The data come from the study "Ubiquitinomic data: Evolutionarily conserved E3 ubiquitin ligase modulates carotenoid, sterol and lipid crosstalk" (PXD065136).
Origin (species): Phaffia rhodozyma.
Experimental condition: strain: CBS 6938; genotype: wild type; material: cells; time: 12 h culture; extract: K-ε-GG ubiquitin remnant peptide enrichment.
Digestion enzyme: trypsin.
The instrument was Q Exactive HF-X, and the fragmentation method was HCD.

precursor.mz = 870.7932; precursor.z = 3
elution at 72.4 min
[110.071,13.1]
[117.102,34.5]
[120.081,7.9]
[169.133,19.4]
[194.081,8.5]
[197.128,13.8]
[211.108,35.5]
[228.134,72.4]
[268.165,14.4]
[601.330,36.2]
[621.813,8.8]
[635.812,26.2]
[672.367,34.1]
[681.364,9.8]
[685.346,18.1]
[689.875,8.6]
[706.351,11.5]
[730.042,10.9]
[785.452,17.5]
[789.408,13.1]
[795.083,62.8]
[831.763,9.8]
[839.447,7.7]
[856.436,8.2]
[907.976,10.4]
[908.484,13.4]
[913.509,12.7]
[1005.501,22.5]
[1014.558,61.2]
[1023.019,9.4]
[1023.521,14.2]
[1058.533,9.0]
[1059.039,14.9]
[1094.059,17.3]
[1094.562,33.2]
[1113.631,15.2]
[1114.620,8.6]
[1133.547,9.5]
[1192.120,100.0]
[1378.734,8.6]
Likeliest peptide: VQPVAATEHLADQHVTQIAPEVTR (prob. 0.98)
Error: +0.6 ppm; Bond coverage: 13 of 23; Protein match: Allergen (A0A0F7SFI5); Location: 61-84; Observed mass: 2609.358 Da
Annotation:
[110.071,13.1] (immonium H)
[117.102,34.5] (unknown)
[120.081,7.9] (unknown)
[169.133,19.4] (internal-PV-CO)
[194.081,8.5] (unknown)
[197.128,13.8] (internal-PV)
[211.108,35.5] (b2-NH3+)
[228.134,72.4] (b2+)
[268.165,14.4] (internal-PVA)
[601.330,36.2] (y5+)
[621.813,8.8] (unknown)
[635.812,26.2] (unknown)
[672.367,34.1] (y6+)
[681.364,9.8] (y12-NH3++)
[685.346,18.1] (unknown)
[689.875,8.6] (y12++)
[706.351,11.5] (unknown)
[730.042,10.9] (unknown)
[785.452,17.5] (y7+)
[789.408,13.1] (unknown)
[795.083,62.8] (y22+++)
[831.763,9.8] (unknown)
[839.447,7.7] (y15++)
[856.436,8.2] (unknown)
[907.976,10.4] (y16++)
[908.484,13.4] (y16++ isotope)
[913.509,12.7] (y8+)
[1005.501,22.5] (unknown)
[1014.558,61.2] (y9+)
[1023.019,9.4] (y18++)
[1023.521,14.2] (y18++ isotope)
[1058.533,9.0] (y19++)
[1059.039,14.9] (y19++ isotope)
[1094.059,17.3] (y20++)
[1094.562,33.2] (y20++ isotope)
[1113.631,15.2] (y10+)
[1114.620,8.6] (unknown)
[1133.547,9.5] (unknown)
[1192.120,100.0] (y22++)
[1378.734,8.6] (y12+)